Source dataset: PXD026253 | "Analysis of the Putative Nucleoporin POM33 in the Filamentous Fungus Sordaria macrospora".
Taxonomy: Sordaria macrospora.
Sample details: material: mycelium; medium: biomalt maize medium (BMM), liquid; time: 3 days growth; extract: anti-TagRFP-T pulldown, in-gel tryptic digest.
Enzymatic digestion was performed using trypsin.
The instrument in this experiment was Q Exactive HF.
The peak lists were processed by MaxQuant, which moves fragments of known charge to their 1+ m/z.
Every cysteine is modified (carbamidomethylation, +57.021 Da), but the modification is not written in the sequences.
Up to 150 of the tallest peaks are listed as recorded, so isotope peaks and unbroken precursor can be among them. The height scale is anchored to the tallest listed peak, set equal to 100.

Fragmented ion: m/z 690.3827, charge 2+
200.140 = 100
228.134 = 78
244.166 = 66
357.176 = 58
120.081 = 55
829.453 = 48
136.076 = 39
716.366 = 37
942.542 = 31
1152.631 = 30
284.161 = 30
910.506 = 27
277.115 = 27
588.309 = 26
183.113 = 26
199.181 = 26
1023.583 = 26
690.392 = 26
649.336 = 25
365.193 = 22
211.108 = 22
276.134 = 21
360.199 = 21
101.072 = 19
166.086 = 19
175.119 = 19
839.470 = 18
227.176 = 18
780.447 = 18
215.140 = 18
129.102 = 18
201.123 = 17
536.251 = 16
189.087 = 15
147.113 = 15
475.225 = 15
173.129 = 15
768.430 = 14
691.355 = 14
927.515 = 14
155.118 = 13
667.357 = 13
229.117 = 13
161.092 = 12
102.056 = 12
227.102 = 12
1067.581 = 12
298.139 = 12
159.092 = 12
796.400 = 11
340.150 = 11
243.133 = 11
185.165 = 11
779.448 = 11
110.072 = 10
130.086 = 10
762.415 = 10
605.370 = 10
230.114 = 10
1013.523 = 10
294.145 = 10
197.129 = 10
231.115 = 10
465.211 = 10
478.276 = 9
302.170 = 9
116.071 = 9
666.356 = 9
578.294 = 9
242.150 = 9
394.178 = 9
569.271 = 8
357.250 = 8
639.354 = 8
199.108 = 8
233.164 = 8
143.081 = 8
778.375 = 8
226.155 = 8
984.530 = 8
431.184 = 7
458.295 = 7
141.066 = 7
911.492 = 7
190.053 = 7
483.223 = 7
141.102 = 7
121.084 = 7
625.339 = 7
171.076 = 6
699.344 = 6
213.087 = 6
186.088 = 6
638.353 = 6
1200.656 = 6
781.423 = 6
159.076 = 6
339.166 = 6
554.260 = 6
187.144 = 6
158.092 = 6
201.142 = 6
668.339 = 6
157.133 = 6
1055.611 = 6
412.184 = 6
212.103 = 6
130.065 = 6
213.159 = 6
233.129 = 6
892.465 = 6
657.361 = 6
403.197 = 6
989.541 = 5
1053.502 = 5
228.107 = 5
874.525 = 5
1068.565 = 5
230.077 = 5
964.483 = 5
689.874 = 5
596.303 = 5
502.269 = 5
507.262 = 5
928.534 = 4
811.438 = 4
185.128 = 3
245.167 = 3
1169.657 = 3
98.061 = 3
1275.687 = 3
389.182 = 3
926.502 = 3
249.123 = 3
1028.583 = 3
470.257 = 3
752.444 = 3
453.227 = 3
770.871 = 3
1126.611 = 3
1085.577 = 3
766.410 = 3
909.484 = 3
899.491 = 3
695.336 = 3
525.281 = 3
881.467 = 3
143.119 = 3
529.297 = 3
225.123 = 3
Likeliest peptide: NLELAAYFTIPK (0.99)
Mods: none | Molecular formula: C66H102N14O18 | Matched intensity: 36% | Cleavages seen: 10 of 11 | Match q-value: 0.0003 | Source protein: Coatomer subunit alpha (SMACR_03535, A0A8S8ZZB5) | Location: 1087-1098 | Taxon: Sordaria macrospora | Measured neutral mass: 1378.751 Da
Fragment ions:
147.113,y1
244.166,y2
357.250,y3
458.295,y4
605.370,y5
768.430,y6
839.470,y7
910.506,y8
1023.583,y9
1152.631,y10
228.134,b2
357.176,b3
470.257,b4
129.102,y1-H2O
130.086,y1-NH3
226.155,y2-H2O
211.108,b2-NH3
339.166,b3-H2O
340.150,b3-NH3
200.140,a2
394.178,int YFT-H2O
412.184,int YFT
483.223,int AYFT
102.056,imm. E
120.081,imm. F
136.076,imm. Y
121.084,imm. F iso1
201.142,a2 iso1
245.167,y2 iso1